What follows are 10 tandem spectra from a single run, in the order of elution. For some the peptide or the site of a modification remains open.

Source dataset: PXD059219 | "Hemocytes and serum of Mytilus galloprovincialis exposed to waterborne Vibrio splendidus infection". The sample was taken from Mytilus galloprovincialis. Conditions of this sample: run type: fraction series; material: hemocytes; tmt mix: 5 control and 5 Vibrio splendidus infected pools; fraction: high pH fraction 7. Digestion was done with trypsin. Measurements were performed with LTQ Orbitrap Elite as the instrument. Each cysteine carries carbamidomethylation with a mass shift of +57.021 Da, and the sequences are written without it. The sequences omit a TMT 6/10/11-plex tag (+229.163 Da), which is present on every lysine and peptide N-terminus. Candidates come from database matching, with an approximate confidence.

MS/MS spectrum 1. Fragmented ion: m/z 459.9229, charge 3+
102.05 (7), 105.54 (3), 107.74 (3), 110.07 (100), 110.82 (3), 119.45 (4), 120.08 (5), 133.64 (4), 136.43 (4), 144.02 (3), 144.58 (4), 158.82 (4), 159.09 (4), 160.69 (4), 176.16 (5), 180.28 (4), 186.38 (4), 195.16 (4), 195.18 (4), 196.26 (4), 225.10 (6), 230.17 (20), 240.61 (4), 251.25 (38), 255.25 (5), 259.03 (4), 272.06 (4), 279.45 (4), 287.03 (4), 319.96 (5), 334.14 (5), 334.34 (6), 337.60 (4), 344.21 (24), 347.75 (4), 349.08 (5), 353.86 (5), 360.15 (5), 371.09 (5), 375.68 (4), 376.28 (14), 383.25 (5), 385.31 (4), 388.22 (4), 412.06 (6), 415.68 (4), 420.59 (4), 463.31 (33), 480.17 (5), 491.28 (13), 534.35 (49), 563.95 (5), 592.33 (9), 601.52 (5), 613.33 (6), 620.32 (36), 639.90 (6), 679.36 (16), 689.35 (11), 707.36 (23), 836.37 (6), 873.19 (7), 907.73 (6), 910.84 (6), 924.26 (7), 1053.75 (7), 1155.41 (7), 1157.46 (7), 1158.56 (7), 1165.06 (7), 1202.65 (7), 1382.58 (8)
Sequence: NFESHASK
ID confidence: 0.95
Not ruled out: -
Mass error: +1.1 ppm
Cleavages seen: 7 of 7
Peak annotations: y_1+ at 376.28, y_2+ at 463.31, y_3+ at 534.35, b_1+ at 344.21, b_2+ at 491.28, b_3+ at 620.32, b_4+ at 707.36, b_4-H2O+ at 689.35, a_3+ at 592.33, a_4+ at 679.36, internal-SH at 225.10, immonium E at 102.05, immonium H at 110.07, immonium F at 120.08, tag ion at 230.17

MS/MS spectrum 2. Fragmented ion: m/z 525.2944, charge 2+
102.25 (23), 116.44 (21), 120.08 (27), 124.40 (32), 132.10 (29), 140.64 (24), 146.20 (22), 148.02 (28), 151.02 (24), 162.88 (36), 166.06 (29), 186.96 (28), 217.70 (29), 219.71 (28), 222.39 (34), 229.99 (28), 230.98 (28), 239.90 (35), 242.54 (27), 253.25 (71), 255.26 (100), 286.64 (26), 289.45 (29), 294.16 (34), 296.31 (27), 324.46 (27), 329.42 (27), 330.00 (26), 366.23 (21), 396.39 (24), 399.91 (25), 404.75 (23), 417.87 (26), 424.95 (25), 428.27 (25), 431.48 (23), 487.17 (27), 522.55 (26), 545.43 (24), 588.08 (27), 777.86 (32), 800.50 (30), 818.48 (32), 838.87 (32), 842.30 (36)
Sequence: unknown

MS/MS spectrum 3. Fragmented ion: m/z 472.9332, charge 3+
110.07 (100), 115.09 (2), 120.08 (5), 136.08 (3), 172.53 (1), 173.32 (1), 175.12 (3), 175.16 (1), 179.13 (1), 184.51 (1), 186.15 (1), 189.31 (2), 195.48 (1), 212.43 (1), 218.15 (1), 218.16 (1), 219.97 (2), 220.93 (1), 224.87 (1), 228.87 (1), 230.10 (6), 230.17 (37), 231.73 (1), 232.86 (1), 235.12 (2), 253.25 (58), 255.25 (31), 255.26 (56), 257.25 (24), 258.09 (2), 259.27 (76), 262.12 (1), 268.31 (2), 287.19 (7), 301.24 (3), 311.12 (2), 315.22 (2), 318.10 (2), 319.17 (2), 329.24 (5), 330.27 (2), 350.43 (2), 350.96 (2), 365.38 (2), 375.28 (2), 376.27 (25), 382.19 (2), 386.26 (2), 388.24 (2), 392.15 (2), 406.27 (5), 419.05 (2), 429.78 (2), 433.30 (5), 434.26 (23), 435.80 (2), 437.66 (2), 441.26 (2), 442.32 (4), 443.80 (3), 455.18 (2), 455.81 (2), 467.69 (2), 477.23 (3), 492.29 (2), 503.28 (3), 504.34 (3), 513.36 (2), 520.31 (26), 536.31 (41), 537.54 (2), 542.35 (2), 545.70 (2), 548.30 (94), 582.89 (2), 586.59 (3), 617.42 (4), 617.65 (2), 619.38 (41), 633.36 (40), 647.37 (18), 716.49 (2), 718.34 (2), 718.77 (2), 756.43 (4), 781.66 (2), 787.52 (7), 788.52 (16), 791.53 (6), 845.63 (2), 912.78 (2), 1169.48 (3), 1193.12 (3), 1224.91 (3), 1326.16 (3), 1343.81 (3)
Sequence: GFNVHPCK
ID confidence: 0.90
Not ruled out: -
Mass error: +2.0 ppm
Cleavages seen: 7 of 7
Peak annotations: y_1+ at 376.27, y_2+ at 536.31, y_3+ at 633.36, b_1+ at 287.19, b_2+ at 434.26, b_3+ at 548.30, b_4+ at 647.37, a_2+ at 406.27, a_3+ at 520.31, a_4+ at 619.38, internal-PC-CO at 230.10, internal-HP at 235.12, internal-PC at 258.09, internal-FN at 262.12, immonium H at 110.07, immonium F at 120.08, tag ion at 230.17

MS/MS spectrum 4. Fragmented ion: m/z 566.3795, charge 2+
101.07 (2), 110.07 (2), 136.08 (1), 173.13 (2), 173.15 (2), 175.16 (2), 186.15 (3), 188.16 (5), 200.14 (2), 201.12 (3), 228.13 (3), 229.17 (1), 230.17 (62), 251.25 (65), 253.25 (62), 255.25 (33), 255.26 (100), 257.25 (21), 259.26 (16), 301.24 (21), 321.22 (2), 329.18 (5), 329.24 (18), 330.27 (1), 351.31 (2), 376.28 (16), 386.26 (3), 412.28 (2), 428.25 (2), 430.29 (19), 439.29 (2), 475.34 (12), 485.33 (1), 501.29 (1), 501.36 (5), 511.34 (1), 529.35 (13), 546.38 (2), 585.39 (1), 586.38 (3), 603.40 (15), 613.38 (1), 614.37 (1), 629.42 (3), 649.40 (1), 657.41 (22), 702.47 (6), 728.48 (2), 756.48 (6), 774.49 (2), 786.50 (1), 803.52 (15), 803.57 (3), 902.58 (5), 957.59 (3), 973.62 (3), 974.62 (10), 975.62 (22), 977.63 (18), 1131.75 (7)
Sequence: VISGAVK
ID confidence: 0.65
Not ruled out: none of these (prob. 0.35)
Peak annotations: y_1+ at 376.28, y_2+ at 475.34, y_3+ at 546.38, y_4+ at 603.40, y_6+ at 803.52, b_1+ at 329.24, b_3+ at 529.35, b_4+ at 586.38, b_5+ at 657.41, b_6+ at 756.48, y_4-H2O+ at 585.39, b_3-H2O+ at 511.34, a_1+ at 301.24, a_3+ at 501.36, a_5+ at 629.42, a_6+ at 728.48, p+ at 1131.75, internal-GAV at 228.13, internal-ISGA at 329.18, tag ion at 230.17

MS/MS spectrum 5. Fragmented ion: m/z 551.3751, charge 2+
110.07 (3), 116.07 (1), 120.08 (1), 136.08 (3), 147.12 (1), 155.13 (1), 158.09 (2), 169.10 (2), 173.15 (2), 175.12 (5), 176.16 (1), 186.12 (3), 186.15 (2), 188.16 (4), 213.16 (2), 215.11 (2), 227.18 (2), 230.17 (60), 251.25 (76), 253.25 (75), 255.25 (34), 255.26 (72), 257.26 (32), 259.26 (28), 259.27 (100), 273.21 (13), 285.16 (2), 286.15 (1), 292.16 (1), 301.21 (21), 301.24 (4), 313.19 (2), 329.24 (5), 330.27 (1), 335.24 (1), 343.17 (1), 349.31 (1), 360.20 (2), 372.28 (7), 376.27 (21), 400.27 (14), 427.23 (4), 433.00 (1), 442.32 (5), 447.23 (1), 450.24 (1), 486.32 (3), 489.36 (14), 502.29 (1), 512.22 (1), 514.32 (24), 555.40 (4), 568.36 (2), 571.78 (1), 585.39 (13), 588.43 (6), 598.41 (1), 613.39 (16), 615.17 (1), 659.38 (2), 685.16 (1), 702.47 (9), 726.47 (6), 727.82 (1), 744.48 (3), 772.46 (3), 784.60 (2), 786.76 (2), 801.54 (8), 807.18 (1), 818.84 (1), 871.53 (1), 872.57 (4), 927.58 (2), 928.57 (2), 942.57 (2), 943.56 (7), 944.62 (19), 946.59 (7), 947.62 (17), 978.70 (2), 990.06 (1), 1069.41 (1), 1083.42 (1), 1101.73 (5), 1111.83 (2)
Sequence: AVGGVIK
ID confidence: 0.35
Not ruled out: none of these (prob. 0.65)
Peak annotations: y_1+ at 376.27, y_2+ at 489.36, y_3+ at 588.43, y_5+ at 702.47, y_6+ at 801.54, b_1+ at 301.21, b_2+ at 400.27, b_4+ at 514.32, b_5+ at 613.39, b_6+ at 726.47, a_1+ at 273.21, a_2+ at 372.28, a_4+ at 486.32, a_5+ at 585.39, p+ at 1101.73, tag ion at 230.17

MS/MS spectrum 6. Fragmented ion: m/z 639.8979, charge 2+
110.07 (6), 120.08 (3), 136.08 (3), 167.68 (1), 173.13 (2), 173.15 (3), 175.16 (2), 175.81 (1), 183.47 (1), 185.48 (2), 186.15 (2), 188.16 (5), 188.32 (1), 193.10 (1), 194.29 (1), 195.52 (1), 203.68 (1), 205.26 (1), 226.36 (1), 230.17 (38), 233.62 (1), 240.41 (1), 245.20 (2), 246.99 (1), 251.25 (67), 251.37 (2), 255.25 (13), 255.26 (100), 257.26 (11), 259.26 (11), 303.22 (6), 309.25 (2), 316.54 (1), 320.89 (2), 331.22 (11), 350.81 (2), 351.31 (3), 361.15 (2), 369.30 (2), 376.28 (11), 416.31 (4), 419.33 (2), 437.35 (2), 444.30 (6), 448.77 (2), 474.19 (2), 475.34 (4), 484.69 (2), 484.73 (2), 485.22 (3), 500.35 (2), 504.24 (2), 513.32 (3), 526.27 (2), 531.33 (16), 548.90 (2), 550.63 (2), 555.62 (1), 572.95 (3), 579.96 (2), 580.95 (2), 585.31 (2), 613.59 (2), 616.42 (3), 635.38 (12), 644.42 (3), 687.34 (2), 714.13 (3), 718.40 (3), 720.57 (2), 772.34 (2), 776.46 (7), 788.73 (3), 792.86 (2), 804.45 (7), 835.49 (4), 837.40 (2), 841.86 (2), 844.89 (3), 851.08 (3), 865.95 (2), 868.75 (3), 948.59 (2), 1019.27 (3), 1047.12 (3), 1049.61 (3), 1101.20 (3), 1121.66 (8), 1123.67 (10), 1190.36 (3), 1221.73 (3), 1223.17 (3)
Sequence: TLSICVK
ID confidence: 0.80
Not ruled out: none of these (prob. 0.20)
Peak annotations: y_1+ at 376.28, y_2+ at 475.34, y_3+ at 635.38, y_5+ at 835.49, b_1+ at 331.22, b_2+ at 444.30, b_3+ at 531.33, b_4+ at 644.42, b_5+ at 804.45, b_3-H2O+ at 513.32, a_1+ at 303.22, a_2+ at 416.31, a_4+ at 616.42, a_5+ at 776.46, tag ion at 230.17

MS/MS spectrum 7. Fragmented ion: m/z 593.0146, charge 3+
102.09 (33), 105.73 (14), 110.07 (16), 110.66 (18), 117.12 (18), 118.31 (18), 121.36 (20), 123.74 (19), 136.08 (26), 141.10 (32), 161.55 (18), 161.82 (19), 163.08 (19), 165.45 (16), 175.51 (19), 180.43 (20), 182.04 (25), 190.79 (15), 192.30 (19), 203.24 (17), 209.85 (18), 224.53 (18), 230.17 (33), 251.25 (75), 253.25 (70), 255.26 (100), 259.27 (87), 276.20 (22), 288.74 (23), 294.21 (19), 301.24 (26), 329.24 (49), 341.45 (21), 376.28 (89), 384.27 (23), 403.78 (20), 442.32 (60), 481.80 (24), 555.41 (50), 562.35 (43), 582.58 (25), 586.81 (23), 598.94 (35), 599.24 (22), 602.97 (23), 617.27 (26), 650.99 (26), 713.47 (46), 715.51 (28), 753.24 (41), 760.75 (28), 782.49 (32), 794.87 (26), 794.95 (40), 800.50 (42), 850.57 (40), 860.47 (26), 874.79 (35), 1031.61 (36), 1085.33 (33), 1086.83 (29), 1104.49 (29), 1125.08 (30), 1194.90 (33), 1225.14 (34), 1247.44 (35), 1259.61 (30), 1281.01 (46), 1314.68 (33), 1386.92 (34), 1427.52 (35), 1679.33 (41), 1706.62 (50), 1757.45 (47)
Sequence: VIITGSAESQWK
ID confidence: 0.90
Not ruled out: -
Mass error: +1.8 ppm
Cleavages seen: 7 of 11
Peak annotations: y_1+ at 376.28, y_2+ at 562.35, b_1+ at 329.24, b_2+ at 442.32, b_3+ at 555.41, b_5+ at 713.47, b_6+ at 800.50, b_6-H2O+ at 782.49, a_1+ at 301.24, tag ion at 230.17

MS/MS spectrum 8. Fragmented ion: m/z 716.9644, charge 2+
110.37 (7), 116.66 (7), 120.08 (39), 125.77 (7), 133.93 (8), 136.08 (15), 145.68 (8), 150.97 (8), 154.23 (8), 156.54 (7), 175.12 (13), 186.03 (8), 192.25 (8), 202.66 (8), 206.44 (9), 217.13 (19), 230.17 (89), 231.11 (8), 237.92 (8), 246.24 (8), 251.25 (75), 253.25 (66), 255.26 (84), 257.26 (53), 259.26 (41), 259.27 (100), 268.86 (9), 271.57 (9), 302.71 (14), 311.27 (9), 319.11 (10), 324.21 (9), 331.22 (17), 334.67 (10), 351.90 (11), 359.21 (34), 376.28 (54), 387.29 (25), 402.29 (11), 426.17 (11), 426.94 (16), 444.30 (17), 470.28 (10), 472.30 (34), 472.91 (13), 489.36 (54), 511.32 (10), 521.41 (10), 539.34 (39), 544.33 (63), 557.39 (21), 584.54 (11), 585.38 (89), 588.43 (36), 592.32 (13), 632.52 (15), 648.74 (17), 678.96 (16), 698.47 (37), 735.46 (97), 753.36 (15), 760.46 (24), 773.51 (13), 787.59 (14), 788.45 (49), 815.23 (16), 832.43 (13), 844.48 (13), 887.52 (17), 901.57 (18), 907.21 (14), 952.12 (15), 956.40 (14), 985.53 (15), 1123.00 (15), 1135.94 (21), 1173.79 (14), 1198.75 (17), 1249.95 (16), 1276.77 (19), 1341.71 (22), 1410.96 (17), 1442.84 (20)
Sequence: EILIPVYK
ID confidence: 0.65
Not ruled out: none of these (prob. 0.35)
Peak annotations: y_1+ at 376.28, y_2+ at 539.34, y_4+ at 735.46, b_1+ at 359.21, b_2+ at 472.30, b_3+ at 585.38, b_4+ at 698.47, a_1+ at 331.22, a_2+ at 444.30, a_3+ at 557.39, immonium Y at 136.08, tag ion at 230.17

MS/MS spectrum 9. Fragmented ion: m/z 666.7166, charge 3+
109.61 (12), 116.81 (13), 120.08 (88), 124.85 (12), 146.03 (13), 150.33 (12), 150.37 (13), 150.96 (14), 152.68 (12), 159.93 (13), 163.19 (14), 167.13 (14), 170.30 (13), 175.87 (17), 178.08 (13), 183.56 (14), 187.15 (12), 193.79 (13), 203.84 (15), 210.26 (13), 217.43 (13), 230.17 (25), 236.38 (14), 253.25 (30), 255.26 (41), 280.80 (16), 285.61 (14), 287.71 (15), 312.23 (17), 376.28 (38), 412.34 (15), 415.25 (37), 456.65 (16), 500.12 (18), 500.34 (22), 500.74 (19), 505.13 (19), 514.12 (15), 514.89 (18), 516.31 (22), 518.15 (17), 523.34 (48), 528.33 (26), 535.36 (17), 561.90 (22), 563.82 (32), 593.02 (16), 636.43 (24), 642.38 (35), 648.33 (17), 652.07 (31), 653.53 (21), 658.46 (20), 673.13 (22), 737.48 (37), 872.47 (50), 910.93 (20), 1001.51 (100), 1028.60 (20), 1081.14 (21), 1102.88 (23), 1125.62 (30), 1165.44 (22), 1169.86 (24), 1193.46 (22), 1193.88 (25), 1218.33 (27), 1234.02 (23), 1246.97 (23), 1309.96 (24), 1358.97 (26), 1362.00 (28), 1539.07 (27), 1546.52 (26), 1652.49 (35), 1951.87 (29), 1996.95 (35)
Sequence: GQLNTEEFITLFK
ID confidence: 0.99
Not ruled out: -
Mass error: +2.0 ppm
Cleavages seen: 9 of 12
Peak annotations: y_1+ at 376.28, y_2+ at 523.34, y_3+ at 636.43, y_4+ at 737.48, b_2+ at 415.25, b_3+ at 528.33, b_4+ at 642.38, b_6+ at 872.47, b_7+ at 1001.51, a_3+ at 500.34, immonium F at 120.08, tag ion at 230.17

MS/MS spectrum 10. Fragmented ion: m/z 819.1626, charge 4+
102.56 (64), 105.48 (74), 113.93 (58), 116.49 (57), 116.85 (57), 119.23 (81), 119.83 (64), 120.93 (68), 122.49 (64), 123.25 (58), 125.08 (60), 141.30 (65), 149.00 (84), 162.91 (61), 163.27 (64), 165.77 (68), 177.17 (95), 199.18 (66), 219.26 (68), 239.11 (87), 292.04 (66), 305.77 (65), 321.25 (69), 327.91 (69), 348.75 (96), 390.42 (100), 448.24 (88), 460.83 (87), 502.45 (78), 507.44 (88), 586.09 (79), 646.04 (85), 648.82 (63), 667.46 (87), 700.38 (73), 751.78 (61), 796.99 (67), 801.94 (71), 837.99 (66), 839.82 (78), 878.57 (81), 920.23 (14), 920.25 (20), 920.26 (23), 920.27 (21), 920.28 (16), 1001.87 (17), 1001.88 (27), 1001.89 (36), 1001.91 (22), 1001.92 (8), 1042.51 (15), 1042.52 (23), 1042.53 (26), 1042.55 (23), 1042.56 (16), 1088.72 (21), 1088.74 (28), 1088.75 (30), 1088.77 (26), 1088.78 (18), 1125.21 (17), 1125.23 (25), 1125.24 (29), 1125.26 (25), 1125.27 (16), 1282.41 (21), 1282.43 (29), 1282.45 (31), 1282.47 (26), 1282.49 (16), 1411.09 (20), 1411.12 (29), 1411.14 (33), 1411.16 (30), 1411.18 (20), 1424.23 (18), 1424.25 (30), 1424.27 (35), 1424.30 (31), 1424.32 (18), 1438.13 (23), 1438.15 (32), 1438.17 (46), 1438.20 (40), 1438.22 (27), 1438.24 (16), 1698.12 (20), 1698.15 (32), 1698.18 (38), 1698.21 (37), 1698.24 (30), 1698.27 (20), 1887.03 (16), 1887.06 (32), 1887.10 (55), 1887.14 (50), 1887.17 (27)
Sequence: no peptide assigned